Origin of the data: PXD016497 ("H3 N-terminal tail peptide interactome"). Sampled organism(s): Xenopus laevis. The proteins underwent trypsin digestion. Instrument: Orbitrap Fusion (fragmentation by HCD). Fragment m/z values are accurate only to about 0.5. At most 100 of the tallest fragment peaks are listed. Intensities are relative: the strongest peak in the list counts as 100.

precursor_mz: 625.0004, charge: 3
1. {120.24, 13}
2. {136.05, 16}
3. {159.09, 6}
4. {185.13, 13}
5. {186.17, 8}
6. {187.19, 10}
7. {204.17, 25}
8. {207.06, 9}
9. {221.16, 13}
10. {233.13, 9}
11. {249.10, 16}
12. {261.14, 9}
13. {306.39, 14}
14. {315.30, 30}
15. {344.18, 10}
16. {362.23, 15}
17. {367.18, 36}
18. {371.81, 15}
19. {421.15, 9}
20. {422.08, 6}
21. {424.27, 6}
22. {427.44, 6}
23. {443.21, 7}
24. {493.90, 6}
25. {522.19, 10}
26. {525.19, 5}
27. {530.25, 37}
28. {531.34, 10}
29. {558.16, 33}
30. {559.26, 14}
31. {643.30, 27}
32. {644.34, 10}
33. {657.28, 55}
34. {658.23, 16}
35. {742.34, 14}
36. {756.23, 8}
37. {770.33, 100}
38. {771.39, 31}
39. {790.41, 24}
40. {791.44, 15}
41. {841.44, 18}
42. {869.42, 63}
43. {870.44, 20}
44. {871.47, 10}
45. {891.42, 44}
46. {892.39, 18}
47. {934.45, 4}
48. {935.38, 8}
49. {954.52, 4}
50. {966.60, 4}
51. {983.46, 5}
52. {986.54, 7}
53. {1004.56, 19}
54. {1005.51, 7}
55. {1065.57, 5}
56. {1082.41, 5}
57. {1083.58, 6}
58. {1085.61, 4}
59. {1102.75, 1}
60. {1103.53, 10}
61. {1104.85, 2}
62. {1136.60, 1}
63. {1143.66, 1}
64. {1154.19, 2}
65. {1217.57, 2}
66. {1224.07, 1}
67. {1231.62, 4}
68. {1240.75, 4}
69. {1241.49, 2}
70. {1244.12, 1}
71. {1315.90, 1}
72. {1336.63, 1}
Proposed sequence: GDRNDVLVLTFIYYGK
Confidence: 0.99
Mods: none; Chemical formula: C87H133N21O25; Theoretical neutral mass: 1871.9781 Da; Precursor mass error: +0.7 ppm; Explained intensity: 70%; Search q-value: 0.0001
Fragment matches: {"imm. F": 120.24, "imm. Y": 136.05, "y2-17": 187.19, "y2": 204.17, "y3": 367.18, "b4": 443.21, "y8-18^2+": 493.90, "y4": 530.25, "y4 13C": 531.34, "b5": 558.16, "b5 13C": 559.26, "y5": 643.30, "y5 13C": 644.34, "b6": 657.28, "b6 13C": 658.23, "a7": 742.34, "b7": 770.33, "b7 13C": 771.39, "y6": 790.41, "y6 13C": 791.44, "b8": 869.42, "b8 13C": 870.44, "y7": 891.42, "y7 13C": 892.39, "y8-18": 986.54, "y8": 1004.56, "y8 13C": 1005.51, "b10-18": 1065.57, "b10": 1083.58, "y9-18": 1085.61, "y9": 1103.53}